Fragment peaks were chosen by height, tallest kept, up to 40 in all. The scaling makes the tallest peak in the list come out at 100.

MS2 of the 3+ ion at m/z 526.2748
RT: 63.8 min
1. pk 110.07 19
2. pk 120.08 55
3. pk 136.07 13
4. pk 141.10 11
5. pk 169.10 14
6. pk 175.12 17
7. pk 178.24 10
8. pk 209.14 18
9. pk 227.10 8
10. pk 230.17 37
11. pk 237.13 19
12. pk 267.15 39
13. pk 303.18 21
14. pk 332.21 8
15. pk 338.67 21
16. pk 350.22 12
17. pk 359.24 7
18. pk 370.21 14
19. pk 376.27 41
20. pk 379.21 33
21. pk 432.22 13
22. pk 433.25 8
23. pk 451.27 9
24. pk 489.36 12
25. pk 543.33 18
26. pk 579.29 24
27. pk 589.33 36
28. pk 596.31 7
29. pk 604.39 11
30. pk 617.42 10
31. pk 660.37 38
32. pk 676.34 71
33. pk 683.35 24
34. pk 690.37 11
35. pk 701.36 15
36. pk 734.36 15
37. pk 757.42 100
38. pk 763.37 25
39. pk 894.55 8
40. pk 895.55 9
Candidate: HVITYSLSPFEQR
Est. probability: 99%
Precursor mass error: -1.2 ppm | Backbone bonds with an ion: 10 of 12 | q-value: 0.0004 | Taxon: Felis catus | Precursor neutral mass: 1575.803 Da | Residues whose order the peaks leave open: H1-V2, Y5-S6
What each peak is: imm(H) (110.07), imm(F) (120.08), imm(Y) (136.07), y1 (175.12), a2 (209.14), b2 (237.13), y2 (303.18), b3-H2O (332.21), y5++ (338.67), b3 (350.22), y3 (432.22), b4-H2O (433.25), b4 (451.27), y4 (579.29), b5-H2O (596.31), y5 (676.34), b6-H2O (683.35), b6 (701.36), y6 (763.37)

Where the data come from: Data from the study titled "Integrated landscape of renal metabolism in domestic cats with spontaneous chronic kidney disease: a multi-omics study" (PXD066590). The sample analysed here came from Felis catus. Conditions of this sample: material: kidney cortex. Protease for the digest: trypsin. The instrument in this experiment was Orbitrap Fusion Lumos.